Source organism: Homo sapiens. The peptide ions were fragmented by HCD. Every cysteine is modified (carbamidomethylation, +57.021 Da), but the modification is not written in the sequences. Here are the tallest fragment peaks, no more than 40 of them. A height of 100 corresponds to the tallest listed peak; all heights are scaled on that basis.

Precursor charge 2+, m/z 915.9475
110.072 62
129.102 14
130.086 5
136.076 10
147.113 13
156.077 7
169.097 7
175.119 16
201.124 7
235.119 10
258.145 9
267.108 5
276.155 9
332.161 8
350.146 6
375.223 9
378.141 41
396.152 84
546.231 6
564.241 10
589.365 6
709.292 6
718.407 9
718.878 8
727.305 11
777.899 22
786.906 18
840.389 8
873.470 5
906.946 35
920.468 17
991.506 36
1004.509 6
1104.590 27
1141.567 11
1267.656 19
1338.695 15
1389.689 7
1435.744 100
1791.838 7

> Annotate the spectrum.
175.12 y1 +R | 589.37 y5 | 718.41 y6 +E | 920.47 y8 +SD | 991.51 y9 +A | 1104.59 y10 +L | 1267.66 y11 +Y | 1338.70 y12 +A | 1435.74 y13 +P | 786.91 y14(2+) +H | 396.15 b3 +EEH | 564.24 b5 +PA | 727.31 b6 +Y | 840.39 b7 +L | 777.90 y14-H2O(2+) | 378.14 b3-H2O | 546.23 b5-H2O | 709.29 b6-H2O | 906.95 precursor-H2O(2+) | 169.10 PA internal | 201.12 TV internal | 235.12 HP internal | 267.11 EH internal | 332.16 PAY internal | 110.07 imm H | 136.08 imm Y

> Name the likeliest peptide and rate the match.
* EEHPAYLASDEITTVR | 99%

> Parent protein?
Dynamin-like GTPase OPA1, mitochondrial (OPA1, O60313), residues 803 to 818.